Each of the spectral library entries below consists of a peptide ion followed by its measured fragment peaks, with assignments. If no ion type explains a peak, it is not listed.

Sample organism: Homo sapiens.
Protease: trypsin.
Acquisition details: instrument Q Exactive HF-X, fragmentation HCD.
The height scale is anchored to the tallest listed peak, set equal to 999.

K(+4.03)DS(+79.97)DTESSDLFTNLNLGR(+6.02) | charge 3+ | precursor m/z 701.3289
216.098 74 TN internal
228.135 70 NL internal
238.161 174 y2
248.155 48 b2
249.124 50 FT internal
272.088 67 SSD-H2O internal
290.099 48 SSD internal
351.246 137 y3
448.263 60 y4-NH3
461.759 63 y8-H2O 2+
465.288 460 y4
530.181 62 b4
578.372 393 y5
675.392 73 y6-NH3
692.415 569 y6
760.270 148 b6
776.440 158 y7-NH3
793.463 999 y7
829.291 59 b7-H2O
847.308 56 b7
922.521 128 y8-H2O
923.509 179 y8-NH3
940.532 558 y8
951.383 198 b9-H3PO4
1031.354 107 b9-H2O
1049.361 651 b9
1053.612 50 y9
1064.463 153 b10-H3PO4
1144.437 58 b10-H2O
1162.449 275 b10
1211.537 51 b11-H3PO4
Conf.: very likely
Close rivals: K(+4.03)DSDT(+79.97)ESSDLFTNLNLGR(+6.02) (long shot)

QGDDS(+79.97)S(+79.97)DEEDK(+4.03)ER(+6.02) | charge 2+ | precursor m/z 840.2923
283.105 233 b3-H2O
284.088 278 b3-NH3
310.182 586 y2
398.132 469 b4-H2O
399.120 352 b4-NH3
442.303 999 y3
500.237 236 y8-H3PO4 2+
557.330 392 y4
686.374 527 y5
797.409 299 y6-H2O
815.414 726 y6
831.781 478 precursor-NH3 2+
930.437 398 y7
Conf.: near certain

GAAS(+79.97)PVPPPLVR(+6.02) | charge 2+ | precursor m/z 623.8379
269.125 81 b4-H3PO4
342.729 174 y6 2+
364.127 19 S(+79.97)PV internal
366.178 93 b5-H3PO4
367.099 14 b4
465.247 266 b6-H3PO4
475.301 14 y9-H3PO4 2+
490.348 31 y4
504.321 17 PPPLV internal
510.820 91 y10-H3PO4 2+
562.302 13 b7-H3PO4
574.848 64 precursor-H3PO4 2+
587.399 84 y5
667.423 39 y6-NH3
684.451 999 y6
783.522 85 y7
880.575 148 y8
949.592 23 y9-H3PO4
1020.629 11 y10-H3PO4
Conf.: near certain

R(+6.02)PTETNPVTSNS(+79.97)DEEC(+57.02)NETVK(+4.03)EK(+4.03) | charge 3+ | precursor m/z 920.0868
260.182 66 b2
262.172 82 y2-H2O
280.183 85 y2
344.178 57 b6-H2O 2+
353.186 101 b6 2+
401.710 169 b7 2+
412.301 170 y3
451.245 71 b8 2+
490.273 59 b4
501.770 136 b9 2+
572.788 49 y9 2+
612.417 96 y5
694.832 61 y11 2+
705.364 999 b6
729.335 122 y12-H3PO4 2+
786.355 65 y13-H3PO4 2+
829.874 79 y14-H3PO4 2+
873.493 96 a8
880.398 91 y15-H3PO4 2+
887.432 682 precursor-H3PO4 3+
901.484 390 b8
914.082 57 precursor-H2O 3+
1002.530 223 b9
1015.534 119 y8
1089.566 89 b10
1144.582 86 y9
1203.614 148 b11
1273.621 94 y10
1457.666 53 y12-H3PO4
1571.709 75 y13-H3PO4
1658.733 98 y14-H3PO4
1759.796 150 y15-H3PO4
1857.761 48 y15
Conf.: near certain